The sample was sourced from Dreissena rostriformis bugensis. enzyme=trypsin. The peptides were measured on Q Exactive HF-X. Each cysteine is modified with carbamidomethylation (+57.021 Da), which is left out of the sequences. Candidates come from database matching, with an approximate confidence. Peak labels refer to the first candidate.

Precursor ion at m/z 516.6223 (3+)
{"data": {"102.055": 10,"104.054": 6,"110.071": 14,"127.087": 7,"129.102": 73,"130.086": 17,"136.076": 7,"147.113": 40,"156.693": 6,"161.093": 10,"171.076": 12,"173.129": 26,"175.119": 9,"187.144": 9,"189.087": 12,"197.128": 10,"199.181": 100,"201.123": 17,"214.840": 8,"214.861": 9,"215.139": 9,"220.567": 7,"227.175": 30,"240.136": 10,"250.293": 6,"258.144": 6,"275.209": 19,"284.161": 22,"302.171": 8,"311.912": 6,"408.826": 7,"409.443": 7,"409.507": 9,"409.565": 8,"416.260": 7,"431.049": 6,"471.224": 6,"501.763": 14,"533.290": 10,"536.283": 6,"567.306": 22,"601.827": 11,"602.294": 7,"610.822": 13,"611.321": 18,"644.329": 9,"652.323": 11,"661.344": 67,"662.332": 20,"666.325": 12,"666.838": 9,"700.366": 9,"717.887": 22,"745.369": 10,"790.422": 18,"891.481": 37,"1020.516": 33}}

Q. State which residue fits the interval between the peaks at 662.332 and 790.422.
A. The separation is 128.090, consistent with lysine (K) at residue mass 128.095.

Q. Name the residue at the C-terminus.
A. K, that is, lysine.

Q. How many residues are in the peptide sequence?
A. Length: 13 residues.

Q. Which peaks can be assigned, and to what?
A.
  102.055 E immonium
  129.102 y1-H2O
  130.086 y1-NH3
  147.113 y1
  161.093 internal TS-CO
  171.076 internal TS-H2O
  173.129 internal SI-CO
  187.144 internal LT-CO
  189.087 internal TS
  197.128 internal LT-H2O
  199.181 a2
  201.123 internal SI
  215.139 internal LT
  227.175 b2
  258.144 y4-H2O^2+
  275.209 y2
  284.161 internal LTS-H2O
  302.171 internal LTS
  501.763 y8-H2O^2+
  533.290 y4
  567.306 y9^2+
  610.822 y10^2+
  611.321 y10^2+ isotope
  644.329 y5-H2O
  661.344 y11^2+
  662.332 y5
  717.887 y12^2+
  790.422 y6
  891.481 y7
  1020.516 y8

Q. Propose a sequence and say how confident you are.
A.
1. ILTSIETKEEEKK	0.99

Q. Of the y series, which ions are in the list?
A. y1, y2, y4, y5, y6, y7, y8, y9, y10, y11 and y12.